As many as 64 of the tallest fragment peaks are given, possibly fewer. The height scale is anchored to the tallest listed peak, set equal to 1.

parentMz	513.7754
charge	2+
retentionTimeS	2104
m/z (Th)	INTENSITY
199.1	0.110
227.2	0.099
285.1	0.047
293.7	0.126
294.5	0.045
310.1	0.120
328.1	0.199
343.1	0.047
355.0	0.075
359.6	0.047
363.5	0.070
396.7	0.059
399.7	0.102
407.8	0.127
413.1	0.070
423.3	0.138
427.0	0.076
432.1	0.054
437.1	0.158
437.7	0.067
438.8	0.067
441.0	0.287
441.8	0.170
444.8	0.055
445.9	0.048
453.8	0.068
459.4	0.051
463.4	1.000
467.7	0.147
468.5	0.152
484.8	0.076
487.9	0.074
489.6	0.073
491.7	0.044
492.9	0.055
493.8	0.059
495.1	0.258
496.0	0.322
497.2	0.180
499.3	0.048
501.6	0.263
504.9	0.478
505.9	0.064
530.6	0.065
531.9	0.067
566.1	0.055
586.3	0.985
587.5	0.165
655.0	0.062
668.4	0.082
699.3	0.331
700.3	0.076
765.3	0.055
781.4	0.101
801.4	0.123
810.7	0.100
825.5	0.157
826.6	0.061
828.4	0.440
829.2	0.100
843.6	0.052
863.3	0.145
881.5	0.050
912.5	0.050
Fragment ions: y5 586.3; y5++ 293.7; y6 699.3; y7 828.4; y8++ 463.4; b2 199.1; b3 328.1; b4 441.0; b7 781.4; y3-NH3 343.1; b3-H2O 310.1; b8-NH3 863.3; prec-H2O++ 504.9; y6 iso1 700.3
ID: TPELPENVK (99%)
Molecular formula: C45H75N11O16 | Precursor error: -3.0 ppm | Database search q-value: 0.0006 | Protein match: Uncharacterized protein (Defa_01610, A0ABQ0E4P7) | Residues: 60-68 | Organism: Desulfovibrio falkowii | Measured neutral mass: 1025.536 Da | Order taken from the database: P5-N7, V8-K9

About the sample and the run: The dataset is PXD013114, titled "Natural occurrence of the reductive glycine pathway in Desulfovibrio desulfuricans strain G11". The sample was prepared from Desulfovibrio falkowii. Sample conditions: strain: G11 (DSM 7057); material: cells; medium: heterotrophic (acetate/H2/CO2/sulphate); time: late exponential phase. The protein sample was treated with trypsin for digestion. The measurements used LTQ Orbitrap as the mass spectrometer and CID for fragmentation. Fragment tolerance: 0.5 m/z.